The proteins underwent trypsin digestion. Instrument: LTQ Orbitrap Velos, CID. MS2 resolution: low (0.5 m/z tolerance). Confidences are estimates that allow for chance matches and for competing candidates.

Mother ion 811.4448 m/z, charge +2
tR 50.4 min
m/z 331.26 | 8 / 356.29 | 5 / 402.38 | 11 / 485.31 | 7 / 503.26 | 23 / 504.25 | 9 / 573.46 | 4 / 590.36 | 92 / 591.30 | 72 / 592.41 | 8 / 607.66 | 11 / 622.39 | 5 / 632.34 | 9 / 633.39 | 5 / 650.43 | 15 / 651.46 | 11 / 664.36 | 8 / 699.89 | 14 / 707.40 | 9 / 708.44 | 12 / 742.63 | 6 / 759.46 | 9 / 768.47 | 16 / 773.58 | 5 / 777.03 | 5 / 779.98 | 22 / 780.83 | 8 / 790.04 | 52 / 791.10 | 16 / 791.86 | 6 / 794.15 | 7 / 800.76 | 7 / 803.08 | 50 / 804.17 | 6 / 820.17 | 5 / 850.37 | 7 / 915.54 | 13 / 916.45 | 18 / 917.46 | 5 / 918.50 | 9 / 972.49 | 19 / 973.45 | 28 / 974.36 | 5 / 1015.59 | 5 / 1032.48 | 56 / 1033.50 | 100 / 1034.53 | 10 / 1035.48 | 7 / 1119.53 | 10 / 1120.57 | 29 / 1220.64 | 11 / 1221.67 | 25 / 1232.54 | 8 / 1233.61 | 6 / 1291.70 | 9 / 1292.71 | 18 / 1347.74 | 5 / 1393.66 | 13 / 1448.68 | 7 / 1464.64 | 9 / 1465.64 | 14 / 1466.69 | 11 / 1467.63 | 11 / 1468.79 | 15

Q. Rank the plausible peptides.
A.
1. (tmt)-TATFGPLDSLNTR 0.99

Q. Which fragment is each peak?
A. 590.36 [y5], 1032.48 [b8], 503.26 [y4 or b3], 972.49 [y9], 650.43 [b4], 915.54 [y8], 1220.64 [y11], 402.38 [b2], 1119.53 [y10 or b9], 707.40 [b5], 632.34 [b4-H2O], 1291.70 [y12], 331.26 [b1], 1232.54 [b10], 1233.61 [b10 13C], 622.39 [a4]